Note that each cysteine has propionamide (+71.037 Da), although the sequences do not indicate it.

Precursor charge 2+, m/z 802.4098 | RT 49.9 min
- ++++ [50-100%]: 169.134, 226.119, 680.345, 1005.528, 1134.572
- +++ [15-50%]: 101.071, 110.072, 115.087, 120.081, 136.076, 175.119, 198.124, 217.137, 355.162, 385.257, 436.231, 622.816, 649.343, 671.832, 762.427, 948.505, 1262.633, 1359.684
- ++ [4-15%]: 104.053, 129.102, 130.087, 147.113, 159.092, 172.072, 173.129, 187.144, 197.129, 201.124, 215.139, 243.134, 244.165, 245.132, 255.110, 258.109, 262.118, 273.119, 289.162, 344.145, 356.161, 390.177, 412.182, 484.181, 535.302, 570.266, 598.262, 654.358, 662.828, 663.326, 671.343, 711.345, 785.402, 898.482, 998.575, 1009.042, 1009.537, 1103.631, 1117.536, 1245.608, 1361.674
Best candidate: LMPQEGWINVFNR (confidence 0.99)
PTMs: none
Calculated mass: 1602.7977 Da
Error: +4.6 ppm
Intensity explained: 69%
Bonds covered: 11 of 12
Observed mass: 1602.805 Da
Order taken from the database: L1-M2
Assigned peaks: 175.119 (y1), 289.162 (y2), 436.231 (y3), 535.302 (y4), 649.343 (y5), 762.427 (y6), 948.505 (y7), 1005.528 (y8), 1134.572 (y9), 1262.633 (y10), 1359.684 (y11), 680.345 (y11(2+)), 245.132 (b2), 1117.536 (y9-NH3), 1245.608 (y10-NH3), 622.816 (y10-H2O(2+)), 671.343 (y11-H2O(2+)), 671.832 (y11-NH3(2+)), 217.137 (a2), 198.124 (PQ-CO internal), 226.119 (PQ internal), 258.109 (QE internal), 262.118 (FN internal), 355.162 (PQE internal), 412.182 (PQEG internal), 598.262 (PQEGW internal), 711.345 (PQEGWI internal), 101.071 (immonium Q), 104.053 (immonium M), 120.081 (immonium F), 159.092 (immonium W)

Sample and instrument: Peptides were generated by digestion with trypsin. Data were collected on Q Exactive.